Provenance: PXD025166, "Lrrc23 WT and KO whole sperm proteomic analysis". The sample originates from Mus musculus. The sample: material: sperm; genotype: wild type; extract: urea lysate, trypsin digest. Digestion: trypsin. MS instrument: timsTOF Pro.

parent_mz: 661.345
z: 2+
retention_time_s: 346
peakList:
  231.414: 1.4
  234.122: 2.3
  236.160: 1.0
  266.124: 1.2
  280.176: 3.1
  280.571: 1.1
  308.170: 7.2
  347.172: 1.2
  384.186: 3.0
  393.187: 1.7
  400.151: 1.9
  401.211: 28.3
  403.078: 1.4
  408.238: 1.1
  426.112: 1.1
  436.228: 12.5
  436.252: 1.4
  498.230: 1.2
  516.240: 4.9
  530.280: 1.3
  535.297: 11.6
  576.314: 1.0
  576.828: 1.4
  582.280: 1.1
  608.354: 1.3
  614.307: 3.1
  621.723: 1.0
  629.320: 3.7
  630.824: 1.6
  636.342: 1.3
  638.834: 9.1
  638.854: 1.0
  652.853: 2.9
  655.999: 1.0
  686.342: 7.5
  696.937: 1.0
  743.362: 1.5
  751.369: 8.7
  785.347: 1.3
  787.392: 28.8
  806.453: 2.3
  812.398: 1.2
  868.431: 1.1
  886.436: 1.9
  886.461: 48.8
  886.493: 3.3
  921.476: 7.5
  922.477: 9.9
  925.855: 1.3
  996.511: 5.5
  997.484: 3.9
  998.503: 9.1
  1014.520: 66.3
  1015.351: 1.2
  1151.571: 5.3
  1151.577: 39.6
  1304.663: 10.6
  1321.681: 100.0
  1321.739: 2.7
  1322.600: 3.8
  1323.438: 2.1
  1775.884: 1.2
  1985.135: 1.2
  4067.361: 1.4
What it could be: {"[Carbamidomethyl]-IHQVTGLDPER": "moderate"}
Observed mass: 1320.675 Da
Matched peaks:
* 266.124 = internal HQ
* 280.176 = a2
* 308.170 = b2
* 384.186 = y3-NH3
* 401.211 = y3
* 408.238 = a3
* 436.228 = b3
* 498.230 = y4-H2O
* 516.240 = y4
* 535.297 = b4
* 608.354 = a5
* 629.320 = y5
* 636.342 = b5
* 686.342 = y6
* 787.392 = y7
* 806.453 = b7
* 886.461 = y8
* 921.476 = b8
* 996.511 = y9-H2O
* 997.484 = y9-NH3
* 1014.520 = y9
* 1151.577 = y10
* 1321.681 = p